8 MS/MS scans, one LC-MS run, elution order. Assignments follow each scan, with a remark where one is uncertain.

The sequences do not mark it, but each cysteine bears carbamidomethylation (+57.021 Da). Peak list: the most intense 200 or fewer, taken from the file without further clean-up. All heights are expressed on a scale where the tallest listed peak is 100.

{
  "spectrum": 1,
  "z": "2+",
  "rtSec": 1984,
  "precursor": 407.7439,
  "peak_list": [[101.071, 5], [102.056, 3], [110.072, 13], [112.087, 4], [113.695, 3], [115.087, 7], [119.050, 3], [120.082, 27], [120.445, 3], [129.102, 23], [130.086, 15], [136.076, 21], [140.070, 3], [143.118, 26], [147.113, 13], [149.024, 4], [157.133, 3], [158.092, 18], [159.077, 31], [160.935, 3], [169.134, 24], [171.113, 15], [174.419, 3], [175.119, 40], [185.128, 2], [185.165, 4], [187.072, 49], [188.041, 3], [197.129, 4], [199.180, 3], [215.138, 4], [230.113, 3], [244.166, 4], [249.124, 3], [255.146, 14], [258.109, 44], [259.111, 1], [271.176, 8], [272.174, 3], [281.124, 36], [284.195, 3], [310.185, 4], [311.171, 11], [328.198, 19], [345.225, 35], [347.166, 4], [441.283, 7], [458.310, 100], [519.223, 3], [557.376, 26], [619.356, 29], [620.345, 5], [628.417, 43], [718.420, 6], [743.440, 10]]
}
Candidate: AEGVILGR (confidence 0.75)
Annotation: imm. E at 102.056; imm. R-NH3 at 112.087; y(1)-NH3 at 158.092; y(1) at 175.119; a(3) at 230.113; b(3) at 258.109; b(3) 13C at 259.111; int. ILG at 284.195; y(3)-NH3 at 328.198; y(3) at 345.225; y(4)-NH3 at 441.283; y(4) at 458.310; y(5) at 557.376; y(7) at 743.440

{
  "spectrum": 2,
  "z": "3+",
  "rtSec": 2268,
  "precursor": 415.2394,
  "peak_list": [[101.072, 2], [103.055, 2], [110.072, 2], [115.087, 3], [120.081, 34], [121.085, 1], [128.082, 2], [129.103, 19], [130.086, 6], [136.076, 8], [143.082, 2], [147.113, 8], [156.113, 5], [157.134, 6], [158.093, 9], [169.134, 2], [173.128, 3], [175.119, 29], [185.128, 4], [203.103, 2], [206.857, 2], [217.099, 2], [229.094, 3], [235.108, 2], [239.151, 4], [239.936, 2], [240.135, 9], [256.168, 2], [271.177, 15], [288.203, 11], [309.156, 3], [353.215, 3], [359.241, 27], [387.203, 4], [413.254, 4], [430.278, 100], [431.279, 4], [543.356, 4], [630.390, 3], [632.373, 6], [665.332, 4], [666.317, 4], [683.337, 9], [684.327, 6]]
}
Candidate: QKIEDSIAALR (confidence 0.98)
Elemental formula: C53H94N16O18
Mass error: +2.5 ppm
Protein match: Chaperone protein DnaK (dnaK, S6A8V5)
Position in protein: 557-567
Annotation: a(1) at 101.072; int. AA-CO at 115.087; b(2)-H2O^2+ at 120.081; int. AA at 143.082; int. IA-CO at 157.134; y(1)-NH3 at 158.093; y(1) at 175.119; int. IA at 185.128; b(2)-H2O at 239.151; b(2)-NH3 at 240.135; int. IAA at 256.168; y(2)-NH3 at 271.177; y(2) at 288.203; b(3)-NH3 at 353.215; y(3) at 359.241; y(4)-NH3 at 413.254; y(4) at 430.278; y(4) 13C at 431.279; y(6) at 630.390; b(6)-H2O at 683.337; b(6)-NH3 at 684.327

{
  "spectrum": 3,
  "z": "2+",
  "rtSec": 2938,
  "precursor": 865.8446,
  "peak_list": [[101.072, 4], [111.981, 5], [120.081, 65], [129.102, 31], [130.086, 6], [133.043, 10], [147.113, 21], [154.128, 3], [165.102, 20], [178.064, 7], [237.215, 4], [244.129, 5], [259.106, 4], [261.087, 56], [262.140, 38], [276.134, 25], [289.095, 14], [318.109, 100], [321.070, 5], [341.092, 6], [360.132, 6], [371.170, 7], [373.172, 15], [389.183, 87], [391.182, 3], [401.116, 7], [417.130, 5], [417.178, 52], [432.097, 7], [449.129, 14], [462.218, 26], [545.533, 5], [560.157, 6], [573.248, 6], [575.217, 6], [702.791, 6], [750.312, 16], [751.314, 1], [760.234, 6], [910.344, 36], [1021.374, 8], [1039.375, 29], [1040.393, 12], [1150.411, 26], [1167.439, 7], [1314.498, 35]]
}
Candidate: no confident match

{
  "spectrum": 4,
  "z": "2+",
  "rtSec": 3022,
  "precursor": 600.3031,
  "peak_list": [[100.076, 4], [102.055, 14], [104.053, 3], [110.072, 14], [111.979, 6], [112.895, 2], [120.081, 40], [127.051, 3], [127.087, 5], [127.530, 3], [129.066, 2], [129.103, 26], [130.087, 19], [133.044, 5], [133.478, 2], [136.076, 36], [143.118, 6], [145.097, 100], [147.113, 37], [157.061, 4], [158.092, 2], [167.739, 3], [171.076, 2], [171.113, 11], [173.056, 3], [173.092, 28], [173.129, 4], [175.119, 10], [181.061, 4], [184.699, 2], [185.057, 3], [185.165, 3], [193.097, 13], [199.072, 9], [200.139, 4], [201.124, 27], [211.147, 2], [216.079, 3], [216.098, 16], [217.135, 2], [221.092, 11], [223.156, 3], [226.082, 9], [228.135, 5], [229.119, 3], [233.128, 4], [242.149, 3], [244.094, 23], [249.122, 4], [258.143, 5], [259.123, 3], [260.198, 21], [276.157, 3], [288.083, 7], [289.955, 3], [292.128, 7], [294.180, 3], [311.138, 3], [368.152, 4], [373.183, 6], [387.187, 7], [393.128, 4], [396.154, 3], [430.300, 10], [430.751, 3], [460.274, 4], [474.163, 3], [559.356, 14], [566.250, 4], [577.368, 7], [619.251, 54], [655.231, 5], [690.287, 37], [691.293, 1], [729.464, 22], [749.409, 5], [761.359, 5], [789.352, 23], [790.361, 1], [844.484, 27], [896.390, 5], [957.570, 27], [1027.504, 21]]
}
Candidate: TAGDDYFGIIK (confidence 0.70)
Annotation: imm. F at 120.081; y(1)-H2O at 129.103; y(1)-NH3 at 130.087; imm. Y at 136.076; a(2) at 145.097; y(1) at 147.113; b(2) at 173.092; int. AGD at 244.094; y(2) at 260.198; int. GDD at 288.083; y(4) at 430.300; y(5) at 577.368; y(9) at 1027.504

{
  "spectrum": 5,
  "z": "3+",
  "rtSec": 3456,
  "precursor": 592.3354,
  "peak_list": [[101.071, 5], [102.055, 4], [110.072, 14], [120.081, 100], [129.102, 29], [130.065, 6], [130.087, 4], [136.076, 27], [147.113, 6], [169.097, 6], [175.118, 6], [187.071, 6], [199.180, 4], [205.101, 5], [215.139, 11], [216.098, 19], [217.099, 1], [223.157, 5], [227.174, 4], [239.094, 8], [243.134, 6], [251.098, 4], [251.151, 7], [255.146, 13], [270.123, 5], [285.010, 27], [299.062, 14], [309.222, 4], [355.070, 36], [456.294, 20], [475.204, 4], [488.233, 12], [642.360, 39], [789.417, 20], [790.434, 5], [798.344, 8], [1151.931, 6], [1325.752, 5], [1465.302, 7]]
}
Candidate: SQLKPAITFFGEALPR (confidence 0.90)
Elemental formula: C83H131N21O22
Mass error: +3.7 ppm
Protein match: protein acetyllysine N-acetyltransferase (TPE_2765, S5ZRB7)
Position in protein: 158-173
Annotation: imm. Q at 101.071; imm. E at 102.055; imm. F at 120.081; int. PA at 169.097; y(1) at 175.118; int. GE at 187.071; int. IT at 215.139; b(2) at 216.098; y(2)-NH3 at 255.146; y(4) at 456.294; y(6) at 642.360; y(7) at 789.417

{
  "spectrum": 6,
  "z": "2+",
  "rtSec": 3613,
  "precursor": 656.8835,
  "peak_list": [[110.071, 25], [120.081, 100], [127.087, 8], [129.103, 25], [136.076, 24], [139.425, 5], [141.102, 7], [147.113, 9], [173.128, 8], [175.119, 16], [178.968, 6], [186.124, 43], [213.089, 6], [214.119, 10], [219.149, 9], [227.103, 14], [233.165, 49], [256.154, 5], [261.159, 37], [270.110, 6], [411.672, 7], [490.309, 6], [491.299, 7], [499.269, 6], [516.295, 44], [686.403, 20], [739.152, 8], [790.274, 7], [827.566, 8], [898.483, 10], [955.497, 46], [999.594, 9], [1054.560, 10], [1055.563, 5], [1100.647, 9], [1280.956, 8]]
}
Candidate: not identified

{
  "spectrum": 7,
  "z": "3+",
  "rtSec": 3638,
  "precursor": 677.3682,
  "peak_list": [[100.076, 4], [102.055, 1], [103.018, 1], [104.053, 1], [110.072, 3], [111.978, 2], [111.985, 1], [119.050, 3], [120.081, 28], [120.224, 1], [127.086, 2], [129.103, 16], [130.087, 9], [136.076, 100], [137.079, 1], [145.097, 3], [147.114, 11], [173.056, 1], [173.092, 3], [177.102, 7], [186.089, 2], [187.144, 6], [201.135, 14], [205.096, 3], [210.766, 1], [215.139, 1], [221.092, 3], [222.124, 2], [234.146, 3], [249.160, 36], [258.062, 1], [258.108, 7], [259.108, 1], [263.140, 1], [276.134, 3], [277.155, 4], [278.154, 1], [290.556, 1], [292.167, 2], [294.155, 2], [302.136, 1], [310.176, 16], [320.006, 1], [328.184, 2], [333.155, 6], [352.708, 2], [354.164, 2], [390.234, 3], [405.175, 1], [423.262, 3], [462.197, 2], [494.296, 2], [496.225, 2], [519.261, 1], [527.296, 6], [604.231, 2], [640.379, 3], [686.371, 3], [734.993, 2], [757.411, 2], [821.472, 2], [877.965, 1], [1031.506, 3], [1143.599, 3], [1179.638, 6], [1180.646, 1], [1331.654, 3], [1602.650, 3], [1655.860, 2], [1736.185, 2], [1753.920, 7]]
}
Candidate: IYGFQELTEKDVLAIYK (confidence 0.90)
Elemental formula: C96H148N20O28
Mass error: +2.7 ppm
Protein match: Iron-containing alcohol dehydrogenase (TPE_1963, S5ZP92)
Position in protein: 376-392
Annotation: imm. E at 102.055; imm. F at 120.081; y(1)-H2O at 129.103; y(1)-NH3 at 130.087; imm. Y at 136.076; imm. Y 13C at 137.079; y(1) at 147.114; int. GF-CO at 177.102; int. LT-CO at 187.144; int. GF at 205.096; int. LT at 215.139; int. YG at 221.092; a(2) at 249.160; int. QE at 258.108; int. FQ at 276.134; b(2) at 277.155; y(2)-H2O at 292.167; y(2) at 310.176; int. DVL at 328.184; int. GFQ at 333.155; int. FQE at 405.175; y(3) at 423.262; int. GFQE at 462.197; y(4) at 494.296; y(7) at 821.472; y(15) at 1753.920

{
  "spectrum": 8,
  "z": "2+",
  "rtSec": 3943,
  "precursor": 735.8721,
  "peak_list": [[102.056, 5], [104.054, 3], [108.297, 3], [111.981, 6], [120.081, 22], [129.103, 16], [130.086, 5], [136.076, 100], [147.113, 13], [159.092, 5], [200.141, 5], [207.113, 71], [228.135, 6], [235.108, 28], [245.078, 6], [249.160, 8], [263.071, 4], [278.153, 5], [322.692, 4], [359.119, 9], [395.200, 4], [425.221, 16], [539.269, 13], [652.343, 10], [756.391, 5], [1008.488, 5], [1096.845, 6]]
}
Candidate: no confident match

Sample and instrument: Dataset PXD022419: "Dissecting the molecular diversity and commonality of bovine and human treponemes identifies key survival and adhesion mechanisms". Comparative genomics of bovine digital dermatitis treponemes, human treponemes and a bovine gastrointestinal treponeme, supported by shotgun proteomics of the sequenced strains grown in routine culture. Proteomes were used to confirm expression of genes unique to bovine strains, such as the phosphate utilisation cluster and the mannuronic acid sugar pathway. Conditions of this sample: organism: Treponema pedis; material: cell pellet. The peptides come from proteins digested with trypsin. Instrument = Q Exactive.